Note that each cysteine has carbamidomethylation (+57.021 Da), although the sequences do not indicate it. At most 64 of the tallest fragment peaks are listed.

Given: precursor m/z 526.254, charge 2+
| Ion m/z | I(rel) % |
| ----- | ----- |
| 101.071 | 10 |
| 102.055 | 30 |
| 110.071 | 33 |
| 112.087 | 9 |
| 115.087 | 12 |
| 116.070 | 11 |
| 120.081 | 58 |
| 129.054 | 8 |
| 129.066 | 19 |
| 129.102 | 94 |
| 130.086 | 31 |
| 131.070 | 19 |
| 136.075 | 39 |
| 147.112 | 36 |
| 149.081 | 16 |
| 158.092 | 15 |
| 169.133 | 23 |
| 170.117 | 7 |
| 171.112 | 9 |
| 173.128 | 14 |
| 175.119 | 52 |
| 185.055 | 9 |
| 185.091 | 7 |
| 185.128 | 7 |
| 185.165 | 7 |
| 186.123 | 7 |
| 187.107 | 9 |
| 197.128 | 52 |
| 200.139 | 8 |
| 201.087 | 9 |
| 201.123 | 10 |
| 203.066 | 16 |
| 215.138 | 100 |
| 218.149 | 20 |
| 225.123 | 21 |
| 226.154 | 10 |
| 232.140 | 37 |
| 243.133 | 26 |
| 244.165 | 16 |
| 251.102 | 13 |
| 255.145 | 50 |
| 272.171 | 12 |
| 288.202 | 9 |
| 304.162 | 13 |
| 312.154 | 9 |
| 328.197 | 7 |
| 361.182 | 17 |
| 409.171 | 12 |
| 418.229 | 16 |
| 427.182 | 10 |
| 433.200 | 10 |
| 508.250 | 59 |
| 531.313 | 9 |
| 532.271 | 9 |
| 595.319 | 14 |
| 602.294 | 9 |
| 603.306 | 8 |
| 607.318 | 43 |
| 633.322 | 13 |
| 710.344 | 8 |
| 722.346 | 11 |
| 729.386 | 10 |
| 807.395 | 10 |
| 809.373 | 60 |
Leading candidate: EISDVFEGR
How sure: 99%
Modifications: none
Cleavages seen: 7 of 8
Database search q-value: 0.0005
From protein: Alpha-catulin (Ctnnal1, O88327)
Residues: 520-528
Organism: Mus musculus
Ion assignments:
215.14,a2
809.37,y7
508.25,y4
120.08,imm. F
175.12,y1
607.32,y5
232.14,y2
102.06,a1
243.13,b2
225.12,b2-H2O
361.18,y3
203.07,internal SD
158.09,y1-NH3
173.13,internal IS-CO
304.16,y5++
722.35,y6
427.18,b4-H2O
201.12,internal IS
185.06,internal SD-H2O
112.09,imm. R-NH3
312.15,b3-H2O

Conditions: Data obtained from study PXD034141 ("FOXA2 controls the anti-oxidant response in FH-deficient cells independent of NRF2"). Organism(s): Mus musculus. Experimental condition: strain: Fh1-/- clone 1 cell line; material: cells; genotype: Fh1 knockout; time: 48 hours culture; extract: RIME immunoprecipitation, on-bead tryptic digest. For digestion, trypsin was used. Peptides were fragmented with HCD and the spectra were recorded on Q Exactive HF.